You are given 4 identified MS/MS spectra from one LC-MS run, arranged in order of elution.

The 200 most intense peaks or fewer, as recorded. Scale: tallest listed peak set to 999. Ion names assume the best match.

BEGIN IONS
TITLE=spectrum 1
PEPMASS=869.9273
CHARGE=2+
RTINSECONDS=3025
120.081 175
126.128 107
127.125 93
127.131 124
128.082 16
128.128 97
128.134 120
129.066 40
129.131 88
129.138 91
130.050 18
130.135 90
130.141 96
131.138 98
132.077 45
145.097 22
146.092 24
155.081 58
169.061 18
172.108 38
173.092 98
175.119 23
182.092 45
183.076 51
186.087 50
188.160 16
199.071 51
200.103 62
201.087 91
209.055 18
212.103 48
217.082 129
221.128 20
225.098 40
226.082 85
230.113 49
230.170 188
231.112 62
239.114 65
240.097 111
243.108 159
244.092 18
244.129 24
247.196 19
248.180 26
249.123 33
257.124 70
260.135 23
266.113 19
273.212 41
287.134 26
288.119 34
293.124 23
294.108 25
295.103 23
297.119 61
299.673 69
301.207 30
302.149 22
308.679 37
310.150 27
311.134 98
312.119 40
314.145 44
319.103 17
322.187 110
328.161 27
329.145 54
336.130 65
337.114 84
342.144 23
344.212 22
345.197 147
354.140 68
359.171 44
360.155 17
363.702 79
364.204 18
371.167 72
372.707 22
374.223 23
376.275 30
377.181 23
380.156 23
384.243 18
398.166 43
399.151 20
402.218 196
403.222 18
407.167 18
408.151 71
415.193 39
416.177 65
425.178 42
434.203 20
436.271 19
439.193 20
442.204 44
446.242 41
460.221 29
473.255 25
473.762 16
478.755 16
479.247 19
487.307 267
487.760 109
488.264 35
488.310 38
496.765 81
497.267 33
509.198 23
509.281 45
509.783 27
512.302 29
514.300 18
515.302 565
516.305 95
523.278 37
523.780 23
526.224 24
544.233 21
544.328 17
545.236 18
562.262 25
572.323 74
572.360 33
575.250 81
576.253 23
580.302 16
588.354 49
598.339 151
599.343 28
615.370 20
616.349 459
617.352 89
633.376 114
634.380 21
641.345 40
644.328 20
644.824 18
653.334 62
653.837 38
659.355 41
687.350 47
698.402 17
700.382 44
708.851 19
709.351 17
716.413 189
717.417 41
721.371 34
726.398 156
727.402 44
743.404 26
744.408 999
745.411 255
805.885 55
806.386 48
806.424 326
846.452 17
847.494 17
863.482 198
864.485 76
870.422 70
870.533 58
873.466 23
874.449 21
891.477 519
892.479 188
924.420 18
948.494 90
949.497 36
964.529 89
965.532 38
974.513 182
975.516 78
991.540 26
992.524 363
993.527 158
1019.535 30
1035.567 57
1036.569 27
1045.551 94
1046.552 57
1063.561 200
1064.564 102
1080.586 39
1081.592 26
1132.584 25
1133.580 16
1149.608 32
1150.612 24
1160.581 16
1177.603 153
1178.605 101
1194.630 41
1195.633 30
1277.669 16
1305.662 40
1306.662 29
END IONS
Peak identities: 345.197 -> b1 +(tmt)-D, 402.218 -> b2 +G, 515.302 -> b3 +I, 616.349 -> b4 +T, 744.408 -> b5 +Q, 891.477 -> b6 +F, 992.524 -> b7 +T, 1063.561 -> b8 +A, 1177.603 -> b9 +N, 1305.662 -> b10 +Q, 217.082 -> y2-H2O, 288.119 -> y3-H2O, 416.177 -> y4-H2O, 544.233 -> y5-H2O, 598.339 -> b4-H2O, 726.398 -> b5-H2O, 873.466 -> b6-H2O, 874.449 -> b6-NH3, 974.513 -> b7-H2O, 1045.551 -> b8-H2O, 1160.581 -> b9-NH3, 374.223 -> a2, 487.307 -> a3, 588.354 -> a4, 716.413 -> a5, 863.482 -> a6, 964.529 -> a7, 1035.567 -> a8, 1149.608 -> a9, 1277.669 -> a10, 145.097 -> TA-CO internal, 155.081 -> TA-H2O internal, 172.108 -> QA-CO internal, 173.092 -> TA internal, 183.076 -> AE-H2O internal, 186.087 -> AN internal, 200.103 -> QA internal, 201.087 -> AE internal, 212.103 -> TQ-H2O internal, 221.128 -> FT-CO internal, 230.113 -> TQ internal, 231.112 -> FT-H2O internal, 243.108 -> NQ internal, 249.123 -> FT internal, 257.124 -> QQ internal, 287.134 -> TAN internal, 311.134 -> QAE-H2O internal, 314.145 -> ANQ internal, 328.161 -> QQA internal, 329.145 -> QAE internal, 359.171 -> TQF-H2O internal, 371.167 -> NQQ internal, 377.181 -> TQF internal, 415.193 -> TANQ internal, 434.203 -> FTAN internal, 442.204 -> ANQQ internal, 120.081 -> F immonium, 230.170 -> whole tag, 126.128 -> tag reporter, 127.125 -> tag reporter, 127.131 -> tag reporter, 128.128 -> tag reporter, 128.134 -> tag reporter, 129.131 -> tag reporter, 129.138 -> tag reporter, 130.135 -> tag reporter, 130.141 -> tag reporter, 131.138 -> tag reporter, 403.222 -> b2 isotope, 488.310 -> a3 isotope, 516.305 -> b3 isotope, 599.343 -> b4-H2O isotope, 617.352 -> b4 isotope, 717.417 -> a5 isotope, 727.402 -> b5-H2O isotope, 745.411 -> b5 isotope, 864.485 -> a6 isotope, 892.479 -> b6 isotope, 965.532 -> a7 isotope, 975.516 -> b7-H2O isotope, 993.527 -> b7 isotope, 1036.569 -> a8 isotope, 1046.552 -> b8-H2O isotope, 1064.564 -> b8 isotope, 1150.612 -> a9 isotope, 1178.605 -> b9 isotope, 1306.662 -> b10 isotope
Proposed sequence: (tmt)-DGITQFTANQQAES
P(correct): 98%
Modified residues: a TMT 6/10/11-plex tag on the N-terminus; Calculated mass: 1737.8372 Da; Backbone bonds with an ion: 10 of 13; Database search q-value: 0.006

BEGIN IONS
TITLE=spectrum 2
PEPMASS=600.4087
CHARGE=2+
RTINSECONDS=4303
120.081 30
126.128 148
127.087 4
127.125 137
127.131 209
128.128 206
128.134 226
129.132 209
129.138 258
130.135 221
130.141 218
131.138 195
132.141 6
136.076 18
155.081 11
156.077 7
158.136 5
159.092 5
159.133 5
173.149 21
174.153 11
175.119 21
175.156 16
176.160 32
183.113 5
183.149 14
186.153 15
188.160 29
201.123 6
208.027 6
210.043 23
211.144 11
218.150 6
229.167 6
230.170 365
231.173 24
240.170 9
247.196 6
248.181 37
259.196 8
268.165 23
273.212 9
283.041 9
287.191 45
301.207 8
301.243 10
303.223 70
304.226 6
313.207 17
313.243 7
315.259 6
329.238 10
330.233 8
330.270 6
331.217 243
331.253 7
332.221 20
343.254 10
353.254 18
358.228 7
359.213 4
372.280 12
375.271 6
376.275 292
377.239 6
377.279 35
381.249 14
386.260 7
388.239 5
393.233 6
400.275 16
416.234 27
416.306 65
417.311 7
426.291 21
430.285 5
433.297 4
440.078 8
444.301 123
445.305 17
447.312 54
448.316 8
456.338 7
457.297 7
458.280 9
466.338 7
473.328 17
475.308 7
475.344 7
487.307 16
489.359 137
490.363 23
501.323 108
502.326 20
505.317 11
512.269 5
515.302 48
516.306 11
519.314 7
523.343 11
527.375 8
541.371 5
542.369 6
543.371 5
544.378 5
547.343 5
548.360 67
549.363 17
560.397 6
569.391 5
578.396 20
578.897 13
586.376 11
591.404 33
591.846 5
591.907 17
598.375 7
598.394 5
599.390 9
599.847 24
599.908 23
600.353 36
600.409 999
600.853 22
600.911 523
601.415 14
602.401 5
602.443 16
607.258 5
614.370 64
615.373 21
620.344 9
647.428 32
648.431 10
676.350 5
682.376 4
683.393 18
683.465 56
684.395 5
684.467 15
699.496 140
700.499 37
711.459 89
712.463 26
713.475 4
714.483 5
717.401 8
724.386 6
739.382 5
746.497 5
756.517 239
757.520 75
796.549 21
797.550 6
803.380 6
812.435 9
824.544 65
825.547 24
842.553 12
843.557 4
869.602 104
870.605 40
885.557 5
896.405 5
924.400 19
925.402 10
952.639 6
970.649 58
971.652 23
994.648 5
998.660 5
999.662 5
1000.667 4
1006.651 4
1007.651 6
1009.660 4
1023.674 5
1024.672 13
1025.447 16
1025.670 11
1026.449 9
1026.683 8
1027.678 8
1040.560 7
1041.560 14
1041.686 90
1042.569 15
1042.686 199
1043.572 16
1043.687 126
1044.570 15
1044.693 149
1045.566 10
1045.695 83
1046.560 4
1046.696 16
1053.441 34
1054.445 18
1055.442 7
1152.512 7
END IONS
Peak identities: 376.275 -> y1 +K(tmt), 489.359 -> y2 +I, 602.443 -> y3 +I, 330.233 -> y4^2 +G, 756.517 -> y5 +P, 869.602 -> y6 +I, 331.217 -> b1 +(tmt)-T, 444.301 -> b2 +I, 598.375 -> b4 +PG, 711.459 -> b5 +I, 824.544 -> b6 +I, 426.291 -> b2-H2O, 523.343 -> b3-H2O, 303.223 -> a1, 416.306 -> a2, 683.465 -> a5, 796.549 -> a6, 591.404 -> parent-H2O^2, 600.409 -> parent^2, 268.165 -> IPG internal, 381.249 -> IPGI internal, 230.170 -> whole tag, 126.128 -> tag reporter, 127.125 -> tag reporter, 127.131 -> tag reporter, 128.128 -> tag reporter, 128.134 -> tag reporter, 129.132 -> tag reporter, 129.138 -> tag reporter, 130.135 -> tag reporter, 130.141 -> tag reporter, 131.138 -> tag reporter, 132.141 -> tag reporter isotope, 231.173 -> whole tag isotope, 304.226 -> a1 isotope, 332.221 -> b1 isotope, 377.279 -> y1 isotope, 417.311 -> a2 isotope, 445.305 -> b2 isotope, 490.363 -> y2 isotope, 591.907 -> parent-H2O^2 isotope, 600.911 -> parent^2 isotope, 601.415 -> parent^2 2nd isotope, 684.467 -> a5 isotope, 712.463 -> b5 isotope, 757.520 -> y5 isotope, 797.550 -> a6 isotope, 825.547 -> b6 isotope, 870.605 -> y6 isotope
Proposed sequence: (tmt)-TIPGIIK(tmt)
P(correct): 90%
Modified residues: a TMT 6/10/11-plex tag on the N-terminus and a TMT 6/10/11-plex tag on K7; Calculated mass: 1198.8055 Da; Backbone bonds with an ion: 6 of 6; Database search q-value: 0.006

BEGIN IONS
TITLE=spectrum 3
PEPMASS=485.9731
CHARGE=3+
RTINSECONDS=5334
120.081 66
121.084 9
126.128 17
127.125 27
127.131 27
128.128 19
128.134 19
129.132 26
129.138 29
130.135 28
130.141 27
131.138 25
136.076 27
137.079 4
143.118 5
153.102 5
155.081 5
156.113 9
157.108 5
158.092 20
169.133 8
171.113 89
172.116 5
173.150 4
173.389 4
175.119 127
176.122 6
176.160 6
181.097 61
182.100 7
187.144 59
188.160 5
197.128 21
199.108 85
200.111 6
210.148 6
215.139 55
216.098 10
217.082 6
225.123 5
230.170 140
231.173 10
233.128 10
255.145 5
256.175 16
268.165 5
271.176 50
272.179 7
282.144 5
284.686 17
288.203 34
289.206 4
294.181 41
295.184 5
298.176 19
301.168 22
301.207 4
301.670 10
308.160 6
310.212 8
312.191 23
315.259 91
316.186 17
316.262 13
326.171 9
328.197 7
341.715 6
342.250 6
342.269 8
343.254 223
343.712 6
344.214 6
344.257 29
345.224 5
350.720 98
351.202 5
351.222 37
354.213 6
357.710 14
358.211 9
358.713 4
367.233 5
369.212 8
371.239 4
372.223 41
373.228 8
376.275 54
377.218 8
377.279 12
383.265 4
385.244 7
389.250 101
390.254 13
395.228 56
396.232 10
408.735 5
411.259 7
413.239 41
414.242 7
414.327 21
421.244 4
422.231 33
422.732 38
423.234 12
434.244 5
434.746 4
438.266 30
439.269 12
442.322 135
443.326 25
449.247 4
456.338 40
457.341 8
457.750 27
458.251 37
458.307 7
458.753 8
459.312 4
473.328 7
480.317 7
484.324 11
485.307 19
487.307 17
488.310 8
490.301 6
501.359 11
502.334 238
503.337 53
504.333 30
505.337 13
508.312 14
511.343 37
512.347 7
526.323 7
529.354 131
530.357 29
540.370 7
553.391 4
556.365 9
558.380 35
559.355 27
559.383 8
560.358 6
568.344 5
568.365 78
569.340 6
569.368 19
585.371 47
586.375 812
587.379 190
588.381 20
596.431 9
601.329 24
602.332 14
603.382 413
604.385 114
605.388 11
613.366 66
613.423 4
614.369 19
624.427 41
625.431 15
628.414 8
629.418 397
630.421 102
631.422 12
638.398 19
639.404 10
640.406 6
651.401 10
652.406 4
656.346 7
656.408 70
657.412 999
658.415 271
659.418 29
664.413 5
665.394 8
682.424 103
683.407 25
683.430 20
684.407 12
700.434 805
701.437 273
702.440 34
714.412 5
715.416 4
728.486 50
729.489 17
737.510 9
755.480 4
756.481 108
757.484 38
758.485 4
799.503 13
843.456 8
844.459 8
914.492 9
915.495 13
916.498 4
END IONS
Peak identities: 175.119 -> y1 +R, 288.203 -> y2 +I, 389.250 -> y3 +T, 502.334 -> y4 +L, 603.382 -> y5 +T, 700.434 -> y6 +P, 350.720 -> y6^2, 799.503 -> y7 +V, 343.254 -> b1 +(tmt)-I, 442.322 -> b2 +V, 529.354 -> b3 +S, 586.375 -> b4 +G, 657.412 -> b5 +A, 756.481 -> b6 +V, 157.108 -> y1-H2O, 158.092 -> y1-NH3, 271.176 -> y2-NH3, 371.239 -> y3-H2O, 372.223 -> y3-NH3, 484.324 -> y4-H2O, 585.371 -> y5-H2O, 682.424 -> y6-H2O, 683.407 -> y6-NH3, 341.715 -> y6-H2O^2, 511.343 -> b3-H2O, 568.365 -> b4-H2O, 315.259 -> a1, 414.327 -> a2, 501.359 -> a3, 558.380 -> a4, 629.418 -> a5, 728.486 -> a6, 143.118 -> AV-CO internal, 169.133 -> VP-CO internal, 171.113 -> AV internal, 181.097 -> PT-H2O internal, 187.144 -> TL-CO internal, 197.128 -> VP internal, 199.108 -> PT internal, 215.139 -> TL internal, 216.098 -> SGA internal, 268.165 -> AVP internal, 294.181 -> PTL-H2O internal, 298.176 -> VPT internal, 312.191 -> PTL internal, 316.186 -> TLT internal, 369.212 -> AVPT internal, 411.259 -> VPTL internal, 413.239 -> PTLT internal, 526.323 -> PTLTI internal, 230.170 -> whole tag, 126.128 -> tag reporter, 127.125 -> tag reporter, 127.131 -> tag reporter, 128.128 -> tag reporter, 128.134 -> tag reporter, 129.132 -> tag reporter, 129.138 -> tag reporter, 130.135 -> tag reporter, 130.141 -> tag reporter, 131.138 -> tag reporter, 172.116 -> AV internal isotope, 176.122 -> y1 isotope, 182.100 -> PT-H2O internal isotope, 200.111 -> PT internal isotope, 231.173 -> whole tag isotope, 272.179 -> y2-NH3 isotope, 289.206 -> y2 isotope, 295.184 -> PTL-H2O internal isotope, 316.262 -> a1 isotope, 344.257 -> b1 isotope, 351.222 -> y6^2 isotope, 373.228 -> y3-NH3 isotope, 390.254 -> y3 isotope, 414.242 -> PTLT internal isotope, 443.326 -> b2 isotope, 503.337 -> y4 isotope, 512.347 -> b3-H2O isotope, 530.357 -> b3 isotope, 559.383 -> a4 isotope, 569.368 -> b4-H2O isotope, 587.379 -> b4 isotope, 588.381 -> b4 2nd isotope, 604.385 -> y5 isotope, 605.388 -> y5 2nd isotope, 630.421 -> a5 isotope, 631.422 -> a5 2nd isotope, 658.415 -> b5 isotope, 659.418 -> b5 2nd isotope, 683.430 -> y6-H2O isotope, 684.407 -> y6-NH3 isotope, 701.437 -> y6 isotope, 702.440 -> y6 2nd isotope, 729.489 -> a6 isotope, 757.484 -> b6 isotope, 758.485 -> b6 2nd isotope
Proposed sequence: (tmt)-IVSGAVPTLTIR
P(correct): 99%
Modified residues: a TMT 6/10/11-plex tag on the N-terminus; Calculated mass: 1454.9024 Da; Backbone bonds with an ion: 11 of 11; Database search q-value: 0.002

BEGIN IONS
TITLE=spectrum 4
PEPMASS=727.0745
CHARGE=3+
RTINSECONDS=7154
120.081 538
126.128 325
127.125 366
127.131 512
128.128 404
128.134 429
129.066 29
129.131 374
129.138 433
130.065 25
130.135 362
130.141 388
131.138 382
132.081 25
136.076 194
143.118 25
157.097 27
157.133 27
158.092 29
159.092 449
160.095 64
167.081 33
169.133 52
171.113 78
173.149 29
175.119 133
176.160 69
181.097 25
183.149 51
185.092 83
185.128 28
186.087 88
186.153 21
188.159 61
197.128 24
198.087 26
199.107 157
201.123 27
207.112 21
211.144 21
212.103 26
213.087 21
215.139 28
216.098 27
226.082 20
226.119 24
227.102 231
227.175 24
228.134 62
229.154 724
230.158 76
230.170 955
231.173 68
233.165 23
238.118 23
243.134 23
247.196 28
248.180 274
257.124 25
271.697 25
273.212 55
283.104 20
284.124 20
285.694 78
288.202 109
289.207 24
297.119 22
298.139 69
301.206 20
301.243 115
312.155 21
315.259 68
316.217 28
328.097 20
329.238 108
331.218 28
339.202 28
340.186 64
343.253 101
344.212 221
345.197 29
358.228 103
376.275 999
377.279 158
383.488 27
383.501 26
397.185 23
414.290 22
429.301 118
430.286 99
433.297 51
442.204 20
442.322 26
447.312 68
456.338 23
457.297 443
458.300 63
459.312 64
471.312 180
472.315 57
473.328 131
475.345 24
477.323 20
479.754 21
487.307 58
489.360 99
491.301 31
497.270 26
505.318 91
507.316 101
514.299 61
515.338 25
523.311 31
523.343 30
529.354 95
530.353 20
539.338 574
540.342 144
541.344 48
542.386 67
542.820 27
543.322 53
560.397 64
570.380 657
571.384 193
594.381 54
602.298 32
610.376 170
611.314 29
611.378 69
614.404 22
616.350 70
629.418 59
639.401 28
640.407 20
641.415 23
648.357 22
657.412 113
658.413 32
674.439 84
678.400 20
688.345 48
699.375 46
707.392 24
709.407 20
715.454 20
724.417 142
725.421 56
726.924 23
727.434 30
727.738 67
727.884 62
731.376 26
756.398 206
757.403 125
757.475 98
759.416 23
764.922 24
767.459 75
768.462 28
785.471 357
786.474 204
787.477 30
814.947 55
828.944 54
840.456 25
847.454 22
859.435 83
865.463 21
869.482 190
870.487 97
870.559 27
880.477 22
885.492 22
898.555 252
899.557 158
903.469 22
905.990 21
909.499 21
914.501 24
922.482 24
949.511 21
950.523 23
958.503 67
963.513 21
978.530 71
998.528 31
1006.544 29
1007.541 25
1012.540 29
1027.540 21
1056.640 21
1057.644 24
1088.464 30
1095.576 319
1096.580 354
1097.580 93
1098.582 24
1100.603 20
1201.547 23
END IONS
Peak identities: 175.119 -> y1 +R, 288.202 -> y2 +L, 514.299 -> y4 +PE, 699.375 -> y6 +AN, 756.398 -> y7 +G, 869.482 -> y8 +L, 998.528 -> y9 +E, 1095.576 -> y10 +P, 358.228 -> b1 +(tmt)-Q, 471.312 -> b2 +L, 570.380 -> b3 +V, 657.412 -> b4 +S, 785.471 -> b5 +Q, 898.555 -> b6 +L, 158.092 -> y1-NH3, 497.270 -> y4-NH3, 611.314 -> y5-NH3, 639.401 -> b4-H2O, 767.459 -> b5-H2O, 542.386 -> a3, 629.418 -> a4, 757.475 -> a5, 870.559 -> a6, 340.186 -> PEL internal, 159.092 -> W immonium, 230.170 -> whole tag, 126.128 -> tag reporter, 127.125 -> tag reporter, 127.131 -> tag reporter, 128.128 -> tag reporter, 128.134 -> tag reporter, 129.131 -> tag reporter, 129.138 -> tag reporter, 130.135 -> tag reporter, 130.141 -> tag reporter, 131.138 -> tag reporter, 160.095 -> W immonium isotope, 231.173 -> whole tag isotope, 289.207 -> y2 isotope, 472.315 -> b2 isotope, 571.384 -> b3 isotope, 640.407 -> b4-H2O isotope, 658.413 -> b4 isotope, 757.403 -> y7 isotope, 768.462 -> b5-H2O isotope, 786.474 -> b5 isotope, 787.477 -> b5 2nd isotope, 870.487 -> y8 isotope, 899.557 -> b6 isotope, 1096.580 -> y10 isotope, 1097.580 -> y10 2nd isotope, 1098.582 -> y10 3rd isotope
Proposed sequence: (tmt)-QLVSQLWPELGANPELR
P(correct): 99%
Modified residues: a TMT 6/10/11-plex tag on the N-terminus; Calculated mass: 2178.2000 Da; Backbone bonds with an ion: 14 of 16; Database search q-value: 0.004

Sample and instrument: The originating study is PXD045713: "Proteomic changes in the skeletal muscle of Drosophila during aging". Sampled organism(s): Drosophila melanogaster. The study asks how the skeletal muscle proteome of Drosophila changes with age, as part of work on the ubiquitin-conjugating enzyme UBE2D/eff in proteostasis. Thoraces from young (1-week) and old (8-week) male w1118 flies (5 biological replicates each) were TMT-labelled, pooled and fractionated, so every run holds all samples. Sample details: run type: fraction series; strain: w1118; material: thorax (skeletal muscle), male; mixed conditions: age 1 week and 8 weeks; fraction: 8. Peptides were produced with trypsin as the protease. Recorded with HCD fragmentation (instrument: Orbitrap Fusion).